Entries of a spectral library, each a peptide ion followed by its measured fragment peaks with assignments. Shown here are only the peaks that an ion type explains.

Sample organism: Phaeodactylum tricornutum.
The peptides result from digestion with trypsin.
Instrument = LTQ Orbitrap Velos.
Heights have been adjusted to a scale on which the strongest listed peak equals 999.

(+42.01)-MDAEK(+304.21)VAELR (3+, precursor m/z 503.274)
104.053 397 imm M
146.063 808 a1
158.092 127 y1-17
159.076 285 internal DA-28
173.093 77 internal AE-28
174.058 807 b1
175.118 627 y1
187.071 219 internal DA
201.086 156 internal AE
271.176 169 y2-17
288.202 765 y2
289.084 824 b2
316.114 165 internal DAE
332.127 136 a3
360.121 311 b3
417.241 215 y3
488.282 962 y4
510.326 501 y6^2+
574.851 291 y7^2+
587.349 999 y5
610.367 261 y8^2+
667.878 464 y9^2+
921.452 74 b5
Reliability: firm, 99%

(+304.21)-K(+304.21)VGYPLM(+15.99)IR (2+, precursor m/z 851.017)
175.119 754 y1
288.204 187 y2
305.209 255 cleaved tag
528.834 403 b4^2+
633.897 163 b6^2+
737.504 449 b1
801.460 596 y7-64
819.019 999 prec-64^2+
836.566 141 b2
893.599 155 b3
900.529 781 y8-64
1028.669 257 a4
1056.654 239 b4
1396.828 127 b7-17
Reliability: firm, 99%

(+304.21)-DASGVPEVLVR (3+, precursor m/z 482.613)
158.091 73 y1-17
175.118 273 y1
199.107 188 internal PE-28
227.102 253 internal PE
326.170 149 internal VPE
356.720 310 y6^2+
420.236 260 b1
486.338 400 y4
491.277 81 b2
578.303 174 b3
615.378 380 y5
617.313 137 b4-18
635.323 865 b4
695.394 79 y6-17
706.395 120 a5
712.432 999 y6
734.392 92 b5
Reliability: firm, 99%